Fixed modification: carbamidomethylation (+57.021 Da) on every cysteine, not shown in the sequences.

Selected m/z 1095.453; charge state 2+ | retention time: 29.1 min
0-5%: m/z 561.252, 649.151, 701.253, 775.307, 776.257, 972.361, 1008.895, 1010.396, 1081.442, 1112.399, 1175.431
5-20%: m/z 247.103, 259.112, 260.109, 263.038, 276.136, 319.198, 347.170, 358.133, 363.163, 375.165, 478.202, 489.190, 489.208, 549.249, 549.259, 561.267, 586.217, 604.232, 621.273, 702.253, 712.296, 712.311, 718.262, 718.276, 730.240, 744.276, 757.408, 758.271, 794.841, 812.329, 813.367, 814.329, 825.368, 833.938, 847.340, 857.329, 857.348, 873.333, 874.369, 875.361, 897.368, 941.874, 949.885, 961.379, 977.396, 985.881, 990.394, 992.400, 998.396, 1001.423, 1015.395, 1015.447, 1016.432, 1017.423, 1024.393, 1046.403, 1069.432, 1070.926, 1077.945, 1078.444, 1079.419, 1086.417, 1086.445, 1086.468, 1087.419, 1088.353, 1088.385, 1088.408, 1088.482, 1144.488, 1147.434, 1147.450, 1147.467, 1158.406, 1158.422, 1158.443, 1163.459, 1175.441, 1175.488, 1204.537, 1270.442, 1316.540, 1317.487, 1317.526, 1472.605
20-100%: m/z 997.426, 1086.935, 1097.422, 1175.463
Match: QYANDNGVDGEWTYDDATK(fo)
Certainty: very weak, 20%
Close rivals: QYANDNGVDGEWT(fo)YDDATK, very weak, 15%
The peaks do not settle the modification site.
Interpreted peaks (top candidate): precursor-NH3²⁺ = 1086.94, b9 = 977.40, precursor-H2O²⁺ = 1086.45, b3 = 363.16, y15²⁺ = 857.35, b11 = 1163.46, y17²⁺ = 949.89

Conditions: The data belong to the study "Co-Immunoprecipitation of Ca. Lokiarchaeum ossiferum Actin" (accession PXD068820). Derived from Candidatus Lokiarchaeum ossiferum. Sample details: material: formaldehyde-crosslinked cell lysate; treatment: anti-Lokiactin antibody pull-down; extract: immunoprecipitation, on-bead digest. Proteins were cut into peptides with trypsin. The mass spectrometer was timsTOF HT.